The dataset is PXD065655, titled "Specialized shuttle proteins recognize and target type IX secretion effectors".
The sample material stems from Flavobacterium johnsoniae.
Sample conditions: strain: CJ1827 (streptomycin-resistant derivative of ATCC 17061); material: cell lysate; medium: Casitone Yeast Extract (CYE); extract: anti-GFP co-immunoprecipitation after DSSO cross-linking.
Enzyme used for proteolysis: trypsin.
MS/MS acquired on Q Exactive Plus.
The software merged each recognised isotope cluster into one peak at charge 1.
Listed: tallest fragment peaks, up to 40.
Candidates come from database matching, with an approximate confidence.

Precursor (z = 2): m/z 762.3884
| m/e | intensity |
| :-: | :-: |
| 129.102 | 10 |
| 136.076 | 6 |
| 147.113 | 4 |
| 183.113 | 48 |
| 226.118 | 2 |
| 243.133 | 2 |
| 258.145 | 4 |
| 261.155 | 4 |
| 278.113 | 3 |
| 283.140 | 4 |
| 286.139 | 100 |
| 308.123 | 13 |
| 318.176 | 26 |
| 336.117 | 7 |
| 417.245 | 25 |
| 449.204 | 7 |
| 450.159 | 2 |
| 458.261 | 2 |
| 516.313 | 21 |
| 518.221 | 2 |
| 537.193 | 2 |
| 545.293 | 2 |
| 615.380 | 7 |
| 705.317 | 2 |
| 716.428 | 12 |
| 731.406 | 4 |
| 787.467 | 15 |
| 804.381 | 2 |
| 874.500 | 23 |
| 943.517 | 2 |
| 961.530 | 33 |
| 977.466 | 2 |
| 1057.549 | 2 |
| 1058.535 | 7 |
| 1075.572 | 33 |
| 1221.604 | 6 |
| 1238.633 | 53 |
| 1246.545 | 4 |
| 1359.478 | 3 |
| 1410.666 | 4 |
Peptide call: LD[Carbamidomethyl]YNSSATVVVGNK (confidence 65%); alternatively [Carbamidomethyl]-LDYNSSATVVVGNK (confidence 10%)
Same sequence; the site is what is uncertain.
Measured neutral mass: 1522.762 Da
Assignments for the leading candidate: 286.139 b2, 1238.633 y12, 961.530 y10, 1075.572 y11, 318.176 y3, 417.245 y4, 874.500 y9, 516.313 y5, 787.467 y8, 308.123 internal-D[Carbamidomethyl]Y-CO, 716.428 y7, 129.102 y1-H2O, 615.380 y6, 1058.535 y11-NH3, 336.117 internal-D[Carbamidomethyl]Y, 449.204 b3, 136.076 Y immonium, 1221.604 y12-NH3, 147.113 y1, 261.155 y2, 258.145 a2, 278.113 internal-YN, 450.159 internal-D[Carbamidomethyl]YN, 943.517 y10-H2O, 537.193 internal-D[Carbamidomethyl]YNS